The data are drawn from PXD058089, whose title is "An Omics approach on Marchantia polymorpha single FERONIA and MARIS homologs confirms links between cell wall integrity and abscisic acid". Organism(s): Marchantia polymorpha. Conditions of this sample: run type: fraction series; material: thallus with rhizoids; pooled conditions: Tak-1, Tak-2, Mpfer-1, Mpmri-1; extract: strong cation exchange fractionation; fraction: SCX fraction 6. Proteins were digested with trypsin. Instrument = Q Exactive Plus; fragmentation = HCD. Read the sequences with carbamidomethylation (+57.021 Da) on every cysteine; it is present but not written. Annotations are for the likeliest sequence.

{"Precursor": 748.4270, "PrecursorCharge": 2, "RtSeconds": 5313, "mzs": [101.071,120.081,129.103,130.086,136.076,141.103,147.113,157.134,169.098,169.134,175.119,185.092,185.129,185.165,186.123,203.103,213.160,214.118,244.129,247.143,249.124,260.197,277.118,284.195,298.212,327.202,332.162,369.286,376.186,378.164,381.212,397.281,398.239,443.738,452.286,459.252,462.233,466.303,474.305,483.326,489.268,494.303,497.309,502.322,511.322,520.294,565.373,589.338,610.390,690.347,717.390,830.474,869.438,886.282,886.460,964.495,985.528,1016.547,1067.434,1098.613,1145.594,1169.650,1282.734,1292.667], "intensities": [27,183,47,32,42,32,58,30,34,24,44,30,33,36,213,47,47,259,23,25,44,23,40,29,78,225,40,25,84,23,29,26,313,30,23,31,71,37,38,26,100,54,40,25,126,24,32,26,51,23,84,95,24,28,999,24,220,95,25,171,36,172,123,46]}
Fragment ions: y1 +R = 175.12, y4 +ETG = 462.23, y6 +ID = 690.35, y8 +PV = 886.46, y8²⁺ = 443.74, y9 +V = 985.53, y10 +L = 1098.61, y11 +A = 1169.65, y12 +L = 1282.73, b2 +NV = 214.12, b3 +L = 327.20, b4 +A = 398.24, b5 +L = 511.32, b6 +V = 610.39, y8-NH3 = 869.44, b4-NH3 = 381.21, a2 = 186.12, a5 = 483.33, int. LA-CO = 157.13, int. LA = 185.13, int. VL-CO = 185.17, int. VL = 213.16, int. VLA = 284.20, int. LAL = 298.21, int. VLAL = 397.28
Leading candidate: NVLALVPVIDETGR (very strong, 99%)
Calculated monoisotopic mass: 1494.8406 Da; Mass error: -0.8 ppm; Cleavages seen: 8 of 13; Residues the ladder does not order: N1-V2, P7-V8, I9-D10, E11-G13